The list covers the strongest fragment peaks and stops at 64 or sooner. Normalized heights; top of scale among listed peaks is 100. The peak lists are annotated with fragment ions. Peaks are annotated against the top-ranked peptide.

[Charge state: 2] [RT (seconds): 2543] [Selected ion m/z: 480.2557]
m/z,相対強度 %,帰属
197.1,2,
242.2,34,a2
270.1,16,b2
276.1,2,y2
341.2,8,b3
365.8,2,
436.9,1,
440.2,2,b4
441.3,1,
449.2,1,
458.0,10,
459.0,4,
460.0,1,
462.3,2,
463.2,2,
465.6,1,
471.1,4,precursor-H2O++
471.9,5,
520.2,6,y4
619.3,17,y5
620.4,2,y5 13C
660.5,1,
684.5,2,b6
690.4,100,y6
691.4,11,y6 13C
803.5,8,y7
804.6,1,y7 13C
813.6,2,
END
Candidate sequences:
  [Carbamidomethyl]-VLAVDEEK (0.80)
Measured neutral mass: 958.497 Da

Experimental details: The biological material was derived from Bacillus subtilis subsp. subtilis str. 168. Digestion protease: trypsin. Note that fragmentation was by CID. Fragment masses are of low resolution, good to about 0.5 m/z.